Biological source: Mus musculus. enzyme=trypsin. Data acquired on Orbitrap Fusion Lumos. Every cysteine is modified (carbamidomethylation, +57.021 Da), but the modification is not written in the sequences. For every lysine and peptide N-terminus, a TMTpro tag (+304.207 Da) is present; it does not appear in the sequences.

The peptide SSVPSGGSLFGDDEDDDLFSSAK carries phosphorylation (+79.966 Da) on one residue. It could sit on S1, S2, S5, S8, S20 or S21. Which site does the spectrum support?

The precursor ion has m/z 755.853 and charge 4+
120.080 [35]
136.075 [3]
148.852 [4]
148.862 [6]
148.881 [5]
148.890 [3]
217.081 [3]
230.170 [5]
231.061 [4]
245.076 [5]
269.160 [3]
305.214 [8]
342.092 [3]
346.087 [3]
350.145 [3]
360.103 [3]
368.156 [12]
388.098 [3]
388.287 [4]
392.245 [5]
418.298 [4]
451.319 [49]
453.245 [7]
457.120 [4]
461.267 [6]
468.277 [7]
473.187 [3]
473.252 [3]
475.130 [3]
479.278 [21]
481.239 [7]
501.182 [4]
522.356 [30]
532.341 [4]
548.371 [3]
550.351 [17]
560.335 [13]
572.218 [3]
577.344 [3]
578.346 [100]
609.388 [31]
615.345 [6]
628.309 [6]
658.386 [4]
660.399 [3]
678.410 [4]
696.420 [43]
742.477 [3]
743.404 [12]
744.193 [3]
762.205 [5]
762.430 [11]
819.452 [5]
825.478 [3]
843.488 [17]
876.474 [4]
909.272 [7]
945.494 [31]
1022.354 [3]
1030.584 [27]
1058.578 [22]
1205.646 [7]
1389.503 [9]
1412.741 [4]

A modification at S8 accounts for b5+ at 762.430, b6+ at 819.452 and b7+ at 876.474, whereas one at S5 does not. Checked against b2+ at 479.278, b3+ at 578.346 and b5+ at 762.430: S8 fits, no fit for S2. Checked against b2+ at 479.278, b3+ at 578.346 and b5+ at 762.430: S8 fits, no fit for S1. Modification site S8, peptide SSVPSGGS(ph)LFGDDEDDDLFSSAK.

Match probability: 99%
Fragment assignments: 120.080 [immonium F], 217.081 [internal DE-CO], 231.061 [internal DD], 245.076 [internal DE], 305.214 [intact tag], 342.092 [internal DDE-H2O], 346.087 [internal DDD], 360.103 [internal DDE], 392.245 [b1+], 451.319 [y1+], 461.267 [b2-H2O+], 475.130 [internal DDED], 479.278 [b2+], 522.356 [y2+], 550.351 [a3+], 560.335 [b3-H2O+], 578.346 [b3+], 609.388 [y3+], 678.410 [y4-H2O+], 696.420 [y4+], 762.430 [b5+], 819.452 [b6+], 825.478 [y5-H2O+], 843.488 [y5+], 876.474 [b7+], 945.494 [b8-H3PO4+], 1058.578 [b9-H3PO4+], 1205.646 [b10-H3PO4+]